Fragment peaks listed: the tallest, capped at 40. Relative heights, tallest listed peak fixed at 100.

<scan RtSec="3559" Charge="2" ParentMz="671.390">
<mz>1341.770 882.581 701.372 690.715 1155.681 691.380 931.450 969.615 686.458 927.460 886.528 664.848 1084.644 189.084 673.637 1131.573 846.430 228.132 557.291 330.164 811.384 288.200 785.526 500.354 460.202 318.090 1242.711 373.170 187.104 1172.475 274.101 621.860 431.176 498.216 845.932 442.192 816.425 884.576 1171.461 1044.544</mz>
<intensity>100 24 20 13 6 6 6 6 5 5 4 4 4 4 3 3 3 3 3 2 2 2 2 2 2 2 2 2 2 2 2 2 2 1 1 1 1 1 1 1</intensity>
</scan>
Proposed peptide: VSADSPVSVLIVR
Est. probability: 99%
Mods: none
Chemical formula: C59H104N16O19
Matched intensity: 62%
Backbone bonds with an ion: 8 of 12
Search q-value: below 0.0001
Protein: UspA family nucleotide-binding protein (CPM_1833, A0A1N5WM63)
Species: Cuniculiplasma divulgatum
Measured neutral mass: 1340.765 Da
Order not fixed by the main ion series: S8-V9, L10-R13
Peak annotations:
ion	m/z
b(2)	187.104
b(4)	373.170
b(5)-H2O	442.192
b(5)	460.202
y(4)	500.354
y(12) 2+	621.860
y(6)	686.458
y(7)	785.526
y(8)	882.581
y(9)	969.615
y(10)	1084.644
y(11)	1155.681
y(12)	1242.711
parent	1341.770

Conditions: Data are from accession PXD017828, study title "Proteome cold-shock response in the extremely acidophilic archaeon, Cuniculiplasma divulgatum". Material from Cuniculiplasma divulgatum was analysed. The sample: strain: S5 (JCM 30642T); material: cells; medium: modified DSMZ medium 88. The digestion used trypsin.